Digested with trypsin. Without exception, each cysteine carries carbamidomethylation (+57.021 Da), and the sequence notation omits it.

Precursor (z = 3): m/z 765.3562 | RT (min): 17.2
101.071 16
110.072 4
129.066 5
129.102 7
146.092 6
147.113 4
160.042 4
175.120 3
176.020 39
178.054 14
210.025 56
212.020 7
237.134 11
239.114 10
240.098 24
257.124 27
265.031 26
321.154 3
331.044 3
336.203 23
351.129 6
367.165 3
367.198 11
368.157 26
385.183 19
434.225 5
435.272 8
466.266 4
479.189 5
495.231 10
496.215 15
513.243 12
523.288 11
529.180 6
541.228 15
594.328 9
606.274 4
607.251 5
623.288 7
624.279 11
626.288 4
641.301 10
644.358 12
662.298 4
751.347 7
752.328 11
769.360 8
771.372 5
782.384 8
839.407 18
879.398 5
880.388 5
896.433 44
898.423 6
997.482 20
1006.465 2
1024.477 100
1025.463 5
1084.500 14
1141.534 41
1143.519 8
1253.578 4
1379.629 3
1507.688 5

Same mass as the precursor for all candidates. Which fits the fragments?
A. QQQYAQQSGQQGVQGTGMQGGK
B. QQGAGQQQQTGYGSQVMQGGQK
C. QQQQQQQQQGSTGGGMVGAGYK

Answer: C

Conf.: 0.99
Fragment matches: y(1) at 147.113, y(3) at 367.198, y(6) at 594.328, y(8) at 782.384, y(9) at 839.407, y(10) at 896.433, y(11) at 997.482, y(12) at 1084.500, y(13) at 1141.534, b(2) at 257.124, b(3) at 385.183, b(4) at 513.243, b(5) at 641.301, b(6) at 769.360, b(8) at 1025.463, y(1)-H2O at 129.102, y(14)-H2O²⁺ at 626.288, y(15)-H2O at 1379.629, y(16)-H2O at 1507.688, b(2)-H2O at 239.114, b(2)-NH3 at 240.098, b(3)-NH3 at 368.157, b(4)-H2O at 495.231, b(4)-NH3 at 496.215, b(5)-H2O at 623.288, b(5)-NH3 at 624.279, b(6)-H2O at 751.347, b(6)-NH3 at 752.328, b(7)-H2O at 879.398, b(7)-NH3 at 880.388, a(1) at 101.071, int GA at 129.066